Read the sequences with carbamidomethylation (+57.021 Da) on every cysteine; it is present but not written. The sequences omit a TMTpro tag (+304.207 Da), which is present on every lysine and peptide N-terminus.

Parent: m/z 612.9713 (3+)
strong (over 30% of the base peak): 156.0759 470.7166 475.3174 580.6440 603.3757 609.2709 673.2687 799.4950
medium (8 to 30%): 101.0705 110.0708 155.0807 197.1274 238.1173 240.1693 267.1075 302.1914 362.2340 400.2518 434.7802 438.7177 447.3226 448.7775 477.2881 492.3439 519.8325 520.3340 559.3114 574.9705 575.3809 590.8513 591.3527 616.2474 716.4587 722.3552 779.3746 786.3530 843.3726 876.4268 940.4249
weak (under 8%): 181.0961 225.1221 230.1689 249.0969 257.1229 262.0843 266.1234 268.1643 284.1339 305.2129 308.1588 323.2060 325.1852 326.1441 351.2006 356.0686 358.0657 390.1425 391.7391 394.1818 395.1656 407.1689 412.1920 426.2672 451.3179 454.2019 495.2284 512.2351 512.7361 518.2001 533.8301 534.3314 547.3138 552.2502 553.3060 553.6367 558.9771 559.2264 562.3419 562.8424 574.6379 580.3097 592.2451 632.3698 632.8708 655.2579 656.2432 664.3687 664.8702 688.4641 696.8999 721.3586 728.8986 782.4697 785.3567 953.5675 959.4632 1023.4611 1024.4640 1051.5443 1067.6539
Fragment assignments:
101.0705 Q immonium
110.0708 H immonium
155.0807 int. PG
156.0759 y1
257.1229 int. QQ
262.0843 int. GGM[Oxidation]
266.1234 y2-H2O
267.1075 y2-NH3
268.1643 int. PGI
284.1339 y2
305.2129 cleaved tag
325.1852 int. PGIG
362.2340 b1
390.1425 int. GGM[Oxidation]Q
394.1818 y3-H2O
395.1656 y3-NH3
412.1920 y3
438.7177 y9-CH4SO²⁺
447.3226 a2
470.7166 y9²⁺
475.3174 b2
495.2284 y4-CH4SO
512.2351 y10-H3PO4²⁺
552.2502 y5-CH4SO
559.2264 y4
575.3809 a3
580.3097 p-H3PO4³⁺
603.3757 b3
609.2709 y6-CH4SO
616.2474 y5
656.2432 y6-NH3
673.2687 y6
688.4641 a4
716.4587 b4
722.3552 y7-CH4SO
779.3746 y8-CH4SO
786.3530 y7
799.4950 b5-H3PO4
843.3726 y8
876.4268 y9-CH4SO
940.4249 y9
953.5675 b7-H3PO4
1023.4611 y10-H3PO4
1024.4640 y10-H3PO4 isotope
1051.5443 b7
Sequences that fit:
1. GLQLT[Phospho]PGIGGM[Oxidation]QQH (0.99)
PTMs: phosphorylation on T5 and oxidation on M11; Molecular formula: C69[13C]7H127N20[15N]2O26PS; Calculated monoisotopic mass: 1835.8926 Da; Share of listed intensity explained: 63%; Cleavages seen: 13 of 13

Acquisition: The sample: fraction: 1. The digestion used trypsin. The method of fragmentation was HCD.